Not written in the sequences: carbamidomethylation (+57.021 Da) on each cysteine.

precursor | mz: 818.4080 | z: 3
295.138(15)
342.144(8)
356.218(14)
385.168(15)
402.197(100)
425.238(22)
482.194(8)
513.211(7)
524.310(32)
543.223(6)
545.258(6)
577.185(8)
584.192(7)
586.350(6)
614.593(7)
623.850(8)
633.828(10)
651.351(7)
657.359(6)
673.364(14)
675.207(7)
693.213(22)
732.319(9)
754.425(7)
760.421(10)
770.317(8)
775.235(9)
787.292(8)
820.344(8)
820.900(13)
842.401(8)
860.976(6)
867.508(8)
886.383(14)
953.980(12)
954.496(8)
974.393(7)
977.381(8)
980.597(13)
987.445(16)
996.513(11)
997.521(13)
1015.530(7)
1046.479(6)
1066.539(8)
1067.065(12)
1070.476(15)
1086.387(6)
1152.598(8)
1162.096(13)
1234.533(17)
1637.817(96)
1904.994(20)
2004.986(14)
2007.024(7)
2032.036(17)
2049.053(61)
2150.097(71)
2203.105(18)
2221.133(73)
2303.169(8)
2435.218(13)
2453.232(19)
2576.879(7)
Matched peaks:
* 754.425 = y7
* 867.508 = y8 +I
* 980.597 = y9 +L
* 623.850 = y11^2 +EH
* 1904.994 = y18
* 996.513 = y19^2 +S
* 2049.053 = y20 +G
* 2150.097 = y21 +T
* 2221.133 = y22 +A
* 2032.036 = y20-NH3
* 1066.539 = y21-H2O^2
* 2203.105 = y22-H2O
* 1152.598 = y23-H2O^2
* 2453.232 = precursor
* 402.197 = NSTV internal
Top hit: MTATGSGENSTVAEHLIAQHSAIK
Posterior probability: 90%
PTMs: none | Chemical formula: C102H169N31O37S | Calculated mass: 2452.2016 Da | Mass error: +0.2 ppm | Matched intensity: 42% | Bonds covered: 9 of 23 | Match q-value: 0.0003 | Source protein: COP9 signalosome complex subunit 6 (COPS6, Q7L5N1) | Organism: Homo sapiens

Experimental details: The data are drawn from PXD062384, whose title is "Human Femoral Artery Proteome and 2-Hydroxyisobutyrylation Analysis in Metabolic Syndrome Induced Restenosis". Material from Homo sapiens was analysed. The peptides result from digestion with trypsin. Acquisition was done on timsTOF Pro. The software merged each recognised isotope cluster into one peak at charge 1.